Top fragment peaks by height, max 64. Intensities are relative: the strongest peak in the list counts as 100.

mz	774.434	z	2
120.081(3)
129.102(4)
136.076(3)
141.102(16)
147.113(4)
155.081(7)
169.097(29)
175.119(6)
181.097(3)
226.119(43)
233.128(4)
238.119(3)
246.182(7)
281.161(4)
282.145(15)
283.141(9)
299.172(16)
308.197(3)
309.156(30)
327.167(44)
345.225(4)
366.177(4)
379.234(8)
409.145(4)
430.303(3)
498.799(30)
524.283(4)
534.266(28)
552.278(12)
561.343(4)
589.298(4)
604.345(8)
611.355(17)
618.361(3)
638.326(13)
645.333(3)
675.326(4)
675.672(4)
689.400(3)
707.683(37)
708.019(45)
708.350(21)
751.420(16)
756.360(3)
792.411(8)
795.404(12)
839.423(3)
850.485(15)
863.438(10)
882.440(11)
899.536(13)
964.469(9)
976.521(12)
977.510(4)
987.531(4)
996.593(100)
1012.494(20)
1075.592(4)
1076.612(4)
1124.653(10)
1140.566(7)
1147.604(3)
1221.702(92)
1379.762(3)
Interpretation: PAGTPGAPPLAGMAIVK
Chance of being right: 0.99
Molecular formula: C70H118N18O19S; Intensity explained: 61%; Cleavages seen: 12 of 16; Source protein: Transcription intermediary factor 1-beta (TRIM28, Q13263); Protein positions: 538-554; Measured neutral mass: 1546.853 Da
Annotated peaks: 129.10 y1-H2O, 141.10 a2, 147.11 y1, 155.08 int. PG, 169.10 b2, 226.12 b3, 246.18 y2, 299.17 a4, 308.20 int. PPL, 309.16 b4-H2O, 327.17 b4, 379.23 int. APPL, 430.30 y4, 498.80 y10 2+, 524.28 a7, 534.27 b7-H2O, 552.28 b7, 561.34 y5, 611.36 y13 2+, 618.36 y6, 689.40 y7, 899.54 y9, 987.53 b12, 996.59 y10, 1124.65 y12, 1221.70 y13, 1379.76 y15

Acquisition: The biological material was derived from Homo sapiens. Precursors were fragmented using HCD.